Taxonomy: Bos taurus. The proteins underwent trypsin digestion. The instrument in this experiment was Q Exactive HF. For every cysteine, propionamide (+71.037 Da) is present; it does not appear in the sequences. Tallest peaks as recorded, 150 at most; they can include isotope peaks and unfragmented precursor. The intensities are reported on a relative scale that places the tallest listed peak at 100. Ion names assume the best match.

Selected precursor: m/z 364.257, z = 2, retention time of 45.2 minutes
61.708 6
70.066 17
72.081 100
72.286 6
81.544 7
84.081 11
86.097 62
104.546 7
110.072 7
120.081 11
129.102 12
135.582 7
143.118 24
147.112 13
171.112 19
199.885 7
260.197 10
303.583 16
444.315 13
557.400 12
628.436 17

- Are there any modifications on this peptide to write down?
  No, there is none to report.

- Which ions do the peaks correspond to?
  y1 (147.112), y2 (260.197), y4 (444.315), y5 (557.400), y6 (628.436), b2 (171.112), y1-H2O (129.102), a2 (143.118), V immonium (72.081), K-NH3 immonium (84.081), L/I immonium (86.097)

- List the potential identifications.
  VALAILK (0.85); else VALALLK (0.15)
These differ only by I and L, which have the same mass.

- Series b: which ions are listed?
  b2.

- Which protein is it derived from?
  TBC1 domain family member 24 (TBC1D24, Q29RJ2), residues 243 to 249; number of other genes with the same peptide: 8.

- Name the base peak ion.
  m/z 72.081 is assigned as V immonium, that is, the immonium ion of valine.

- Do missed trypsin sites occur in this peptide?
  No missed sites.